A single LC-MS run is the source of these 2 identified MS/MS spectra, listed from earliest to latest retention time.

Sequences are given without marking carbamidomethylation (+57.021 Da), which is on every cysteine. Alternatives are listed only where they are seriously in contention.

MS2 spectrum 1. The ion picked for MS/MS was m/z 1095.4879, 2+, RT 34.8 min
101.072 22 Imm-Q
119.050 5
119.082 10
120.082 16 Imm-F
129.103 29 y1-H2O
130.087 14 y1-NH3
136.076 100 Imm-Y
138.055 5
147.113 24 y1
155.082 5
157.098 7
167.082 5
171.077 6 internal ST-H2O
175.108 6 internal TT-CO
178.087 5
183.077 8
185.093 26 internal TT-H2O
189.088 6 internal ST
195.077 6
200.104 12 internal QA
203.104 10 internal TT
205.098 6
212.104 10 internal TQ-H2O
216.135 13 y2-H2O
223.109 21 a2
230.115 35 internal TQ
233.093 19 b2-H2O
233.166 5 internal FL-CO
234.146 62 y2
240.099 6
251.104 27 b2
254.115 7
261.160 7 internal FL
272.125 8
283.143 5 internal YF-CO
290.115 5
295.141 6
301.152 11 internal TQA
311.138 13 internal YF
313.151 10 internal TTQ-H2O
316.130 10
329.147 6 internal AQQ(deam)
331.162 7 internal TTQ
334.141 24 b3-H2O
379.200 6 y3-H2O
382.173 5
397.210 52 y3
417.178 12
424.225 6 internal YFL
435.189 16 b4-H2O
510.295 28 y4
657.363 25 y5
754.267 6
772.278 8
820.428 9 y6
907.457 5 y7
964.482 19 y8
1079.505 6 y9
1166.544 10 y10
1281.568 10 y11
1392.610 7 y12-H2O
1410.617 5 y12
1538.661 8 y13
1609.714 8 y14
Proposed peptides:
1) YSTTQAQQ(deam)DSDGSYFLYSK | 85%
2) YSTTQAQ(deam)QDSDGSYFLYSK | 10%
Modified residues: deamidation on Q8

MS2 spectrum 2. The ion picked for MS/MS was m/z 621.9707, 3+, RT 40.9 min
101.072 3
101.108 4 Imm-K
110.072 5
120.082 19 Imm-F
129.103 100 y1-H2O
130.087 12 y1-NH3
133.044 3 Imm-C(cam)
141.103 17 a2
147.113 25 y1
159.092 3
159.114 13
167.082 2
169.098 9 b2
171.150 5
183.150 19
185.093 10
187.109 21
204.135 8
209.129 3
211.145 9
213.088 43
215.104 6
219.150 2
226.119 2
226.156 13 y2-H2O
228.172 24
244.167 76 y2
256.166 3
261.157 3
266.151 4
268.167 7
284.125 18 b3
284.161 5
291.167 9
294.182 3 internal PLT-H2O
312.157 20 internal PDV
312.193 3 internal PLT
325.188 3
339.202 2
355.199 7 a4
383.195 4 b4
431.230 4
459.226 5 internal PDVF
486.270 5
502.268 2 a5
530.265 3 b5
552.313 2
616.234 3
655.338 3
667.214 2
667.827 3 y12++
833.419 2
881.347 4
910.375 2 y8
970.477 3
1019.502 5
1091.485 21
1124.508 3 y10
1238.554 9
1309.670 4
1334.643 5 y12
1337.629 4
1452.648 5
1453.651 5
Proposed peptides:
1) APDVFPLTICGNTPDPK, carrying a sodium ion in place of a proton (+21.982 Da) at an undetermined site | 90%
Protein match: Immunoglobulin heavy constant mu (IGHM, H9GZQ9)
Residues: 135-151

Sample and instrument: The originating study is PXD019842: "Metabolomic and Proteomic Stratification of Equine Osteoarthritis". Taxonomy: Equus caballus. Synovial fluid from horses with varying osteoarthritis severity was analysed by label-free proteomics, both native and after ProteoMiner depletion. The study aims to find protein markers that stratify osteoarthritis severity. Sample conditions: material: synovial fluid; extract: native (no depletion). Peptides were generated by digestion with trypsin. Mass spectrometer: Q Exactive.